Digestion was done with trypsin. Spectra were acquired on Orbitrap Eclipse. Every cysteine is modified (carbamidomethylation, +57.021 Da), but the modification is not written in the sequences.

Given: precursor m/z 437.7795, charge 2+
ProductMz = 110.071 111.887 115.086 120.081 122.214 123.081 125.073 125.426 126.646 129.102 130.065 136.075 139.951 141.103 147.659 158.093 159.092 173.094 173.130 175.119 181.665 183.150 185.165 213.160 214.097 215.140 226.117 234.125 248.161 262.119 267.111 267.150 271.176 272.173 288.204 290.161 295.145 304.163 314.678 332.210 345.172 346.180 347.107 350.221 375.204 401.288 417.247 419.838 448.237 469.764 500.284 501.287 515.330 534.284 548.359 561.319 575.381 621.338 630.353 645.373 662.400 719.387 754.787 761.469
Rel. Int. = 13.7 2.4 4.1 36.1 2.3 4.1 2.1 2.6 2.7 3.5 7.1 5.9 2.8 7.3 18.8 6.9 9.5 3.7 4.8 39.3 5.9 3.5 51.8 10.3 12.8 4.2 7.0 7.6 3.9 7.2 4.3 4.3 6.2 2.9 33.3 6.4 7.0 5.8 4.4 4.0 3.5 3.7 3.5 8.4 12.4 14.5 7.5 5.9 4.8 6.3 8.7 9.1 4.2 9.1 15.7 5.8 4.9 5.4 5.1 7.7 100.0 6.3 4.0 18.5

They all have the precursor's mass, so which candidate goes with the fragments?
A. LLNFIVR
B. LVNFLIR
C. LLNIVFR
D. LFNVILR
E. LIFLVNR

The answer is B, LVNFLIR. Matched b and y ions: 2 for A, 7 for B, 2 for C, 5 for D and 2 for E.

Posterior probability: 0.99
Annotated peaks: F immonium at 120.08 | y(1)-17 at 158.09 | y(1) at 175.12 | a(2) at 185.17 | b(2) at 213.16 | internal NF-28 at 234.13 | internal NF at 262.12 | y(2)-17 at 271.18 | y(2) at 288.20 | internal NFL at 375.20 | y(3) at 401.29 | y(4) at 548.36 | y(5)-17 at 645.37 | y(5) at 662.40 | y(6) at 761.47